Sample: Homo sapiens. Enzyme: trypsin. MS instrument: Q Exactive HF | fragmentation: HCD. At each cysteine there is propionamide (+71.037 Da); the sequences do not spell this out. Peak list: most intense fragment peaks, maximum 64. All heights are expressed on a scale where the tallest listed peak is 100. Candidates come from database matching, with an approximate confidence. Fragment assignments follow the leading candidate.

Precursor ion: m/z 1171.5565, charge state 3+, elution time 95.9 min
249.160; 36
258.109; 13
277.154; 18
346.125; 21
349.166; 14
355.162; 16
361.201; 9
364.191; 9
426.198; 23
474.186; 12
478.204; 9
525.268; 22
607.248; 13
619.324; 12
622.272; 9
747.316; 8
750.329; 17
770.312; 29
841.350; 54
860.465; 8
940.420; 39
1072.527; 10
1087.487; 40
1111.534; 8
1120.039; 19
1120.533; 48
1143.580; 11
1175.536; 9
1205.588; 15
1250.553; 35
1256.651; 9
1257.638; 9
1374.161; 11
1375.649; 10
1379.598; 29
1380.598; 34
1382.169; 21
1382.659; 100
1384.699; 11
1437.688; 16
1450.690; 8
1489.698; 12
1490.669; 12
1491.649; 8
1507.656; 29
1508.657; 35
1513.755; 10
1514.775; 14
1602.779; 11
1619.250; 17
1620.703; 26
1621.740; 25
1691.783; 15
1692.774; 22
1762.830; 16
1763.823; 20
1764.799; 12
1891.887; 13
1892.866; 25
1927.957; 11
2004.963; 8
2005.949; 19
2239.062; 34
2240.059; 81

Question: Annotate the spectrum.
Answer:
ion	m/z
a2	249.160
EQ internal	258.109
b2	277.154
SEE internal	346.125
y2	349.166
EQP internal	355.162
b3	364.191
PQEA internal	426.198
SEEQ internal	474.186
y3	478.204
PQEAV internal	525.268
y4	607.248
PHLEAA internal	619.324
b5	622.272
b6	750.329
y5	770.312
y6	841.350
y7	940.420
y8	1087.487
y18-NH3 2+	1111.534
y18 2+	1120.039
y18 2+ 13C	1120.533
b10	1175.536
y9	1250.553
y10	1379.598
y10 13C	1380.598
y23 2+	1382.169
y24-NH3 2+	1437.688
b13-H2O	1490.669
b13-NH3	1491.649
y11	1507.656
y11 13C	1508.657
y13	1691.783
y13 13C	1692.774
y14	1762.830
y14 13C	1763.823
y15	1891.887
b17	1892.866
y16	2004.963
b18	2005.949
y18	2239.062
y18 13C	2240.059

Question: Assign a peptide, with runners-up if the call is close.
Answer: LYSEEQPQEAVPHLEAALQEYFVAYEECR - confident

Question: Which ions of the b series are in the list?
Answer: b2, b3, b5, b6, b10, b17 and b18.

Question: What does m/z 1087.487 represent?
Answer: The peak at m/z 1087.487 is assigned to y8, which represents the last 8 residues (FVAYEECR), charge 1+.

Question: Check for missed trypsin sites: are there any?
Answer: It has none.